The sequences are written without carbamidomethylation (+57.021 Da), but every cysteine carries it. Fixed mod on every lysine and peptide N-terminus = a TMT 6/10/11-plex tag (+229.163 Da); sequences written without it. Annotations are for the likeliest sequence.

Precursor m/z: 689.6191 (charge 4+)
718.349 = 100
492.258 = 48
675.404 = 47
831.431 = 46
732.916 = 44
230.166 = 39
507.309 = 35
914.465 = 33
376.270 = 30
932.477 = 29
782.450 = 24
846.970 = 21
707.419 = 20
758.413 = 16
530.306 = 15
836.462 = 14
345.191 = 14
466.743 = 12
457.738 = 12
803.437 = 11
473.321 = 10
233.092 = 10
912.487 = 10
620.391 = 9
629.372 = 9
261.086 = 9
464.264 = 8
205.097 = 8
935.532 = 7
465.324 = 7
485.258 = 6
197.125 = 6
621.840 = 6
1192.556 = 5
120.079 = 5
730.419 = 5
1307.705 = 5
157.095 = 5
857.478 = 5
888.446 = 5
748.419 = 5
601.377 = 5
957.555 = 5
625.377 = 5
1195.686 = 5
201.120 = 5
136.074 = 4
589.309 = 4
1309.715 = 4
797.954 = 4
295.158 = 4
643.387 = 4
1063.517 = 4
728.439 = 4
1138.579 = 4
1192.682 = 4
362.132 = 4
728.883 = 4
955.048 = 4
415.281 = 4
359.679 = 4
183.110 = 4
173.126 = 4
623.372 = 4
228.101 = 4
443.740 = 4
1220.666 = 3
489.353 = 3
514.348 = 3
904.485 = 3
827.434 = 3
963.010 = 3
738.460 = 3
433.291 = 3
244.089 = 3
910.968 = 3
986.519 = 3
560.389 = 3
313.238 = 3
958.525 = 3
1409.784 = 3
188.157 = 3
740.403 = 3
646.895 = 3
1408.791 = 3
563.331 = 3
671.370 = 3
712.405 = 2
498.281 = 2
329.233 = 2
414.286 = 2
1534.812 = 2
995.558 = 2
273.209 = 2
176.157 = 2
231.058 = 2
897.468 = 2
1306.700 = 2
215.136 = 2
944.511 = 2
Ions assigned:
* 120.079 = immonium F
* 173.126 = int. SI-CO
* 183.110 = int. SI-H2O
* 197.125 = int. LT-H2O
* 201.120 = int. SI
* 205.097 = int. TM-CO
* 215.136 = int. LT
* 230.166 = cleaved tag
* 233.092 = int. TM
* 261.086 = int. ME
* 345.191 = b1
* 362.132 = int. TME
* 376.270 = y1
* 415.281 = int. GK
* 464.264 = a2
* 492.258 = b2
* 507.309 = y2
* 514.348 = int. GKV
* 530.306 = int. DGK
* 589.309 = b3
* 620.391 = y3
* 629.372 = int. VDGK
* 643.387 = int. GKVE
* 646.895 = y7++
* 675.404 = y8++
* 707.419 = y4
* 718.349 = b4
* 732.916 = y9++
* 782.450 = y10++
* 803.437 = a5
* 831.431 = b5
* 836.462 = y5
* 846.970 = y11++
* 904.485 = a6
* 910.968 = b12++
* 912.487 = y12++
* 914.465 = b6-H2O
* 932.477 = b6
* 935.532 = y6
* 963.010 = y13++
* 1063.517 = b7
* 1192.556 = b8
Potential peptides:
* DFPELTMEVDGKVESIMK | very high
Molecular formula: C114[13C]12H206N23[15N]3O37S2; Calculated mass: 2754.4792 Da; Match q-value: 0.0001; Source protein: V-type proton ATPase catalytic subunit A (Atp6v1a, P50516); Protein's organism: Mus musculus; Neutral mass: 2754.447 Da

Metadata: Taxonomy: Mus musculus. The sample: run type: fraction series; material: striatum; mixed conditions: vehicle + L-dopa and sitagliptin + L-dopa; fraction: fraction 01. Protein digestion was performed with trypsin. Instrument = Orbitrap Exploris 240; fragmentation = HCD.